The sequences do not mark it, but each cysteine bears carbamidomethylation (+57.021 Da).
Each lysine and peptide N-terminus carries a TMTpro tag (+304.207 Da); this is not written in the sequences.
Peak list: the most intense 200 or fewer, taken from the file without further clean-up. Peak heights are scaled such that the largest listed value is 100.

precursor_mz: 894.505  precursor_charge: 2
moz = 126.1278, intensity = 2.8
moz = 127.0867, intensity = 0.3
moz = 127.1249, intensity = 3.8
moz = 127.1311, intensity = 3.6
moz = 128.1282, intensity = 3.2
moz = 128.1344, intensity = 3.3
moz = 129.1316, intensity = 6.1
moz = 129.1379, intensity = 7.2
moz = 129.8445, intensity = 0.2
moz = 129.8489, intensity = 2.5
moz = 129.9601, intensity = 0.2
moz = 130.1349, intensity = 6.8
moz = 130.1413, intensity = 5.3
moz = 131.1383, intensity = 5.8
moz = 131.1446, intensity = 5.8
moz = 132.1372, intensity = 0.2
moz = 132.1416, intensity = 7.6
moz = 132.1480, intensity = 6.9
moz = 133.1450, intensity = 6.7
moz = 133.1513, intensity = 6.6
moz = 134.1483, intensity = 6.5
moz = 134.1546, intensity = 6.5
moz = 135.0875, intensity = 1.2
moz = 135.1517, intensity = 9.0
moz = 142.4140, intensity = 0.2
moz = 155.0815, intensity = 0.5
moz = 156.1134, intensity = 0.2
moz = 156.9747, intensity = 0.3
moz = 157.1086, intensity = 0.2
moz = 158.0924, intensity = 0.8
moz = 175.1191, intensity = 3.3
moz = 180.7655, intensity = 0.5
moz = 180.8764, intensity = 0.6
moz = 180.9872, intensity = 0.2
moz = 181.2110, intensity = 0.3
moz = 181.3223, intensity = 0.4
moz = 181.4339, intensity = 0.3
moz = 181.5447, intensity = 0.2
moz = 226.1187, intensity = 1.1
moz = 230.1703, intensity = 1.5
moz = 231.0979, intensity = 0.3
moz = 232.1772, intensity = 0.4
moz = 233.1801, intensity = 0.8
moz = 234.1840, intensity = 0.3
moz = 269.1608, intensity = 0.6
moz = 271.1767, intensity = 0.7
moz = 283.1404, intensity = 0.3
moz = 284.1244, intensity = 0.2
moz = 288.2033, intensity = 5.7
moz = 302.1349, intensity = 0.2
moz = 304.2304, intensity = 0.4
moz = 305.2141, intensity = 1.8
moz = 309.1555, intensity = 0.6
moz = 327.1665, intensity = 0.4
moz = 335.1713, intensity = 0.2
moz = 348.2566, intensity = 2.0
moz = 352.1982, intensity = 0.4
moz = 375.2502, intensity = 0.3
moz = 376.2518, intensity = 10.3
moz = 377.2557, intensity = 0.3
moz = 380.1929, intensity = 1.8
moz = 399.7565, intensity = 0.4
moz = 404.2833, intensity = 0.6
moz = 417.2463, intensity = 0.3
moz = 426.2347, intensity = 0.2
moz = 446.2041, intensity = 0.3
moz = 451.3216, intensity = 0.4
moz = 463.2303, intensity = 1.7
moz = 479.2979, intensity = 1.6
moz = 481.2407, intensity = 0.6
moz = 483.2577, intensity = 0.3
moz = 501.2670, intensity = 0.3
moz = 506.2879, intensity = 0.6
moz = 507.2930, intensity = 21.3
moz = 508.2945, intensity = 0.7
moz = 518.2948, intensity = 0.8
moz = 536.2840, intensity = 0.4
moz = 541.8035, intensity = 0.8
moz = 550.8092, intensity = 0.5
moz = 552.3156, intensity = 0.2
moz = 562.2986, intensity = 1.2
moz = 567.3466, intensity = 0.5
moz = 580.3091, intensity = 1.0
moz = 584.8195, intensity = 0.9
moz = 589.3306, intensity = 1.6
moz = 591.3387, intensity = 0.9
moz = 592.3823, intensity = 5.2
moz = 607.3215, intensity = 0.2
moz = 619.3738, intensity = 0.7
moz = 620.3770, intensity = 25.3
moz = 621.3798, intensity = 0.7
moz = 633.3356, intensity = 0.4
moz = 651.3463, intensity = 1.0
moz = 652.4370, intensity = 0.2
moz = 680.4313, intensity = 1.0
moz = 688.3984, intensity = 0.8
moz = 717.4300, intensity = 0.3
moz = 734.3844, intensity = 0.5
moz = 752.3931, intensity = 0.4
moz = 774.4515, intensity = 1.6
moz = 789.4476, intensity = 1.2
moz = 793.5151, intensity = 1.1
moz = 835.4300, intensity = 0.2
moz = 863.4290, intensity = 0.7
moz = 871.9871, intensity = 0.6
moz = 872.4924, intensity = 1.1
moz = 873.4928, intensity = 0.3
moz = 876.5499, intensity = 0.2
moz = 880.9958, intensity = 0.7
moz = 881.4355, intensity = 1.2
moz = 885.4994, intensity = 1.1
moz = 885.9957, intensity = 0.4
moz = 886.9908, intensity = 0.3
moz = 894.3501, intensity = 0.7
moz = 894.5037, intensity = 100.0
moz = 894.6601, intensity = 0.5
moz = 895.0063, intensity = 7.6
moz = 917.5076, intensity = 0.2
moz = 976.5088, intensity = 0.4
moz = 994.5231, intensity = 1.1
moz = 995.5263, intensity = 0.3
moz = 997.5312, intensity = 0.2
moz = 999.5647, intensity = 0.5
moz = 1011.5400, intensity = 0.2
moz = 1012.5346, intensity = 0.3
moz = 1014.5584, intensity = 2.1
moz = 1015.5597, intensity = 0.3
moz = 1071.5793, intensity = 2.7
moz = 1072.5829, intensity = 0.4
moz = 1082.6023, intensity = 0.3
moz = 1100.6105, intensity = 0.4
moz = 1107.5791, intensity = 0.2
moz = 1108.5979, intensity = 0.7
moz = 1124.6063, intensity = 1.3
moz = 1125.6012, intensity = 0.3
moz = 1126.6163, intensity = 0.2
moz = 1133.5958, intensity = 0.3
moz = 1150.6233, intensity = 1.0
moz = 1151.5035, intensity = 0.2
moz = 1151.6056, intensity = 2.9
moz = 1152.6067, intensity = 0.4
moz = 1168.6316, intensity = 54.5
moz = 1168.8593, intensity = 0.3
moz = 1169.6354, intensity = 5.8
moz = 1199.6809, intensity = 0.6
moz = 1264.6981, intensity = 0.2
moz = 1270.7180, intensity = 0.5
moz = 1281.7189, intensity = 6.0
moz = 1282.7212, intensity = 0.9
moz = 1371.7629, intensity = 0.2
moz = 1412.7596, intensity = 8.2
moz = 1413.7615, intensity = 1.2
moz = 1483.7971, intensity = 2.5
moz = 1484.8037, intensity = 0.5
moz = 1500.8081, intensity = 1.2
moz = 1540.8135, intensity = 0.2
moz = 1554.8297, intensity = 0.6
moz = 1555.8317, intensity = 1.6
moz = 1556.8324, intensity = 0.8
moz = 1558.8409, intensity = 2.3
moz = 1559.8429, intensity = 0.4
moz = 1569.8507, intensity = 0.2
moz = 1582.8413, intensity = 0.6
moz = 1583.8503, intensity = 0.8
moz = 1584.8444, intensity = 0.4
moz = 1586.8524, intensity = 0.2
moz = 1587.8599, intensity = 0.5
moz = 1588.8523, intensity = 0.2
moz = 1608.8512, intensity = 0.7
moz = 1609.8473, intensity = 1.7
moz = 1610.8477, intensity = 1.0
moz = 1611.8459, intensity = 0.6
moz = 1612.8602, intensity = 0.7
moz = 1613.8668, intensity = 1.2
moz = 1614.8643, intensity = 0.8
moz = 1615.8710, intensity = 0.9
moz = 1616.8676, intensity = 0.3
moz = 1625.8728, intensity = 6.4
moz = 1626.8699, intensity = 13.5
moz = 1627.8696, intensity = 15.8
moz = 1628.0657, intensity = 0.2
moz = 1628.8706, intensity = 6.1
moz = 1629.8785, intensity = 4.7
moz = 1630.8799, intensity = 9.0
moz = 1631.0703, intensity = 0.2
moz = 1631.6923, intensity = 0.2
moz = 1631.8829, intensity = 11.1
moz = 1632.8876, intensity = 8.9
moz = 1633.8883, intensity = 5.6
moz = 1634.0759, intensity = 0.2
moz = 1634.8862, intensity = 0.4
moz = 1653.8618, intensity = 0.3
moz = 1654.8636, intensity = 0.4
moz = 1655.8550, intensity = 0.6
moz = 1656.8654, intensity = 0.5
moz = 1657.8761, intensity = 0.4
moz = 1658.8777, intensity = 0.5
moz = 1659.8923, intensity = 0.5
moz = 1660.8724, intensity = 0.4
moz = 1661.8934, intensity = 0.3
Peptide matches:
* AMIPGPQTVATEIR: 99%
Mods: only the fixed ones | Molecular formula: C72[13C]7H135N19[15N]2O23S | Theoretical neutral mass: 1786.9936 Da | Bonds covered: 13 of 13 | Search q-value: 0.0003 | Species: Mus musculus | Measured neutral mass: 1786.995 Da | Specificity: one end was not made by the enzyme
Ions assigned: 126.1278 (reporter) | 127.0867 (internal PG-CO) | 127.1249 (reporter) | 127.1311 (reporter) | 128.1282 (reporter) | 128.1344 (reporter) | 129.1316 (reporter) | 129.1379 (reporter) | 130.1349 (reporter) | 130.1413 (reporter) | 131.1383 (reporter) | 131.1446 (reporter) | 132.1372 (reporter) | 132.1416 (reporter) | 132.1480 (reporter) | 133.1450 (reporter) | 133.1513 (reporter) | 134.1483 (reporter) | 134.1546 (reporter) | 135.1517 (reporter) | 155.0815 (internal PG) | 157.1086 (y1-H2O) | 158.0924 (y1-NH3) | 175.1191 (y1) | 226.1187 (internal PQ) | 231.0979 (internal TE) | 271.1767 (y2-NH3) | 283.1404 (internal GPQ) | 284.1244 (internal ATE-H2O) | 288.2033 (y2) | 302.1349 (internal ATE) | 305.2141 (intact tag) | 309.1555 (internal PQT-H2O) | 327.1665 (internal PQT) | 348.2566 (a1) | 376.2518 (b1) | 377.2557 (b1+i) | 380.1929 (internal PGPQ) | 417.2463 (y3) | 426.2347 (internal PQTV) | 479.2979 (a2) | 481.2407 (internal PGPQT) | 501.2670 (y4-NH3) | 507.2930 (b2) | 508.2945 (b2+i) | 518.2948 (y4) | 580.3091 (internal PGPQTV) | 584.8195 (y11^2) | 589.3306 (y5) | 592.3823 (a3) | 620.3770 (b3) | 621.3798 (b3+i) | 688.3984 (y6) | 717.4300 (b4) | 774.4515 (b5) | 789.4476 (y7) | 885.4994 (prec-H2O^2) | 885.9957 (prec-H2O^2+i) | 894.5037 (prec^2) | 895.0063 (prec^2+i) | 917.5076 (y8) | 997.5312 (y9-NH3) | 999.5647 (b7) | 1014.5584 (y9) | 1015.5597 (y9+i) | 1071.5793 (y10) | 1072.5829 (y10+i) | 1082.6023 (b8-H2O) | 1100.6105 (b8) | 1150.6233 (y11-H2O) | 1151.6056 (y11-NH3) | 1152.6067 (y11-NH3+i) | 1168.6316 (y11) | 1169.6354 (y11+i) | 1199.6809 (b9) | 1264.6981 (y12-NH3) | 1270.7180 (b10) | 1281.7189 (y12) | 1282.7212 (y12+i) | 1371.7629 (b11) | 1412.7596 (y13) | 1413.7615 (y13+i) | 1500.8081 (b12)

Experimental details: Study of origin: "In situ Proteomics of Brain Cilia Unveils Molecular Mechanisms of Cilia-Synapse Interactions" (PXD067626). Sample origin: Mus musculus. Conditions of this sample: extract: streptavidin-enriched biotinylated proteins; fraction: fraction 7. The digesting enzyme was trypsin. Method used for fragmentation: HCD.